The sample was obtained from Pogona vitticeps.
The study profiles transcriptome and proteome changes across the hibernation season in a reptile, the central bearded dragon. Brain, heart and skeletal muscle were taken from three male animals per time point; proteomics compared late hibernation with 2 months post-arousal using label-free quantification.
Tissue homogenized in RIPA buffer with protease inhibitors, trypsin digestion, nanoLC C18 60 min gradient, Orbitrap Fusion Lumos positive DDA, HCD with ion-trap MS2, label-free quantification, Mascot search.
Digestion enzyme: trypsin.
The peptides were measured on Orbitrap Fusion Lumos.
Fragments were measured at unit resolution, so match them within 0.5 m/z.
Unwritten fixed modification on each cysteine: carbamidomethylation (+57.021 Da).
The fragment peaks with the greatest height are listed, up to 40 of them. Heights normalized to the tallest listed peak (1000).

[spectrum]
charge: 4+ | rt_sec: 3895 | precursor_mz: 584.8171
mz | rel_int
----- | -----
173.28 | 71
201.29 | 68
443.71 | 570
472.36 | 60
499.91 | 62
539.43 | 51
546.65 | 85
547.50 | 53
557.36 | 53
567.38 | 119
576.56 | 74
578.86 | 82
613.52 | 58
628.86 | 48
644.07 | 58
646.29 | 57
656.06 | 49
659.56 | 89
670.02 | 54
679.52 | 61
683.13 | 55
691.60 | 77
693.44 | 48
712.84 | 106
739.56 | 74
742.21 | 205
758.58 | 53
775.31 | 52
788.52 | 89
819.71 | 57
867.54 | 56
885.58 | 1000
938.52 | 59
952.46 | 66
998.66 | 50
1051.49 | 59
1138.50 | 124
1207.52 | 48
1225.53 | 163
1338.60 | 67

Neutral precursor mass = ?
That works out to 2335.239 Da: (m/z − 1.00728) × 4.

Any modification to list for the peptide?
No, none to report.

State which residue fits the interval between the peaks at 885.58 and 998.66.
The gap equals 113.08 and corresponds to leucine or isoleucine (L/I), which has a residue mass of 113.08.

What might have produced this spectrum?
1. ISSFEEKMVSEAIPELKASIK [99%]

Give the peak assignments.
546.65 -> y(5); 659.56 -> y(6); 788.52 -> y(7); 885.58 -> y(8); 443.71 -> y(8)^2+; 998.66 -> y(9); 499.91 -> y(9)^2+; 758.58 -> y(14)^2+; 712.84 -> y(19)^3+; 742.21 -> y(20)^3+; 201.29 -> b(2); 693.44 -> b(6); 952.46 -> b(8); 1051.49 -> b(9); 1138.50 -> b(10); 1338.60 -> b(12); 670.02 -> b(12)^2+; 867.54 -> y(8)-H2O; 173.28 -> a(2)

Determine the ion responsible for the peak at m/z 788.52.
It is y(7) at m/z 788.52: the last 7 residues (ELKASIK), charge 1+.

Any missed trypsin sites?
Number missed: 2, directly after K7 and K17.